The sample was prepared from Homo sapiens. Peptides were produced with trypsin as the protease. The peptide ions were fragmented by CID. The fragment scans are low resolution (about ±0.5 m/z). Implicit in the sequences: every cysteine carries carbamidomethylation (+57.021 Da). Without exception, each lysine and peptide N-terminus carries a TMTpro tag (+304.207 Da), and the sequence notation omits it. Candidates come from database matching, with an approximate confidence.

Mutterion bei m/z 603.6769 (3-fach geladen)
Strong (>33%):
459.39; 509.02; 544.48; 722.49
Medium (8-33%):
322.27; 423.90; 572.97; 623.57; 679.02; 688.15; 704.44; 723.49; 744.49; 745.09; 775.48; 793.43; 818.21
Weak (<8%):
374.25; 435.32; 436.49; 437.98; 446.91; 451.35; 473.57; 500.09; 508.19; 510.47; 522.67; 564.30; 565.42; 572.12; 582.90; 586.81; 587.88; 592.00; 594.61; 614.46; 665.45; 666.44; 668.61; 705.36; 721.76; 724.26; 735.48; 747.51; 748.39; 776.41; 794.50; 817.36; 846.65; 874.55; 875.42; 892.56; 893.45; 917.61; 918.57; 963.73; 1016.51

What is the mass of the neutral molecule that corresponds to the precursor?
M = (m/z − 1.00728) × 3 = 1808.009 Da.

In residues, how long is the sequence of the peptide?
It has 14 residues.

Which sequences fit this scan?
EALEVAVAGTELFR
Confidence: 99%

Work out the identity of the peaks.
m/z 544.48: b(8)²⁺
m/z 509.02: b(7)²⁺
m/z 722.49: y(6)
m/z 459.39: b(6)²⁺
m/z 744.49: b(12)²⁺
m/z 679.02: b(11)-H2O²⁺
m/z 704.44: y(6)-H2O
m/z 423.90: b(5)²⁺
m/z 818.21: b(13)²⁺
m/z 572.97: b(9)²⁺
m/z 322.27: y(2)
m/z 723.49: y(6) iso1
m/z 793.43: y(7)
m/z 688.15: b(11)²⁺
m/z 775.48: y(7)-H2O
m/z 623.57: b(10)²⁺
m/z 665.45: y(5)
m/z 564.30: y(4)
m/z 747.51: b(4)
m/z 917.61: b(6)
m/z 435.32: y(3)
m/z 705.36: y(6)-H2O iso1
m/z 874.55: y(8)-H2O
m/z 892.56: y(8)
m/z 794.50: y(7) iso1
m/z 614.46: b(10)-H2O²⁺
m/z 437.98: y(8)-H2O²⁺
m/z 446.91: y(8)²⁺
m/z 776.41: y(7)-H2O iso1
m/z 846.65: b(5)
m/z 893.45: y(8) iso1
m/z 666.44: y(5) iso1
m/z 918.57: b(6) iso1
m/z 565.42: y(4) iso1
m/z 875.42: y(8)-H2O iso1
m/z 748.39: b(4) iso1
m/z 436.49: y(3) iso1

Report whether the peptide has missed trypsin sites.
Count: 0.

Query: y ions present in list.
y2, y3, y4, y5, y6, y7 and y8.

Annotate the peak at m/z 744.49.
You are looking at b(12)²⁺ at m/z 744.49, which corresponds to the first 12 residues (EALEVAVAGTEL), charge 2+.